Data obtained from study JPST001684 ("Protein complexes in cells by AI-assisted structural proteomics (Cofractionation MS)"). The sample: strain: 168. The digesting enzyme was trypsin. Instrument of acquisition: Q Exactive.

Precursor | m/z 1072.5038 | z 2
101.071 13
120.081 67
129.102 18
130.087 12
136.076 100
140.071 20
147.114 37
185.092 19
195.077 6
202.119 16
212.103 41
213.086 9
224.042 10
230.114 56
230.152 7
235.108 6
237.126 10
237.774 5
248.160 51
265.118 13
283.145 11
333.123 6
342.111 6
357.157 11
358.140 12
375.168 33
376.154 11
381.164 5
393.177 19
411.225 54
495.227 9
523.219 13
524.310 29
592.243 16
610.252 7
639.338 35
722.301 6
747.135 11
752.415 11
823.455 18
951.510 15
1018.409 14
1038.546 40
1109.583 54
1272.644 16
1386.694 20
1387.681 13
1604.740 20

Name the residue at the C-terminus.
K, that is, lysine.

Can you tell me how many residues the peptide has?
18 residues long.

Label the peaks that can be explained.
{"147.114": "y1", "248.160": "y2", "411.225": "y3", "524.310": "y4", "639.338": "y5", "752.415": "y6", "823.455": "y7", "951.510": "y8", "1038.546": "y9", "1109.583": "y10", "1272.644": "y11", "1386.694": "y12", "1604.740": "y14", "230.114": "b2", "393.177": "b3", "129.102": "y1-H2O", "130.087": "y1-NH3", "230.152": "y2-H2O", "212.103": "b2-H2O", "213.086": "b2-NH3", "375.168": "b3-H2O", "376.154": "b3-NH3", "523.219": "b4-NH3", "610.252": "b5-NH3", "1018.409": "b8-NH3", "101.071": "a1", "202.119": "a2", "235.108": "int. FS", "237.126": "int. TY-CO", "265.118": "int. TY", "333.123": "int. SMN", "120.081": "imm F", "136.076": "imm Y"}

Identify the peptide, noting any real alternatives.
- QTYFSMNYASQALDIYTK	99%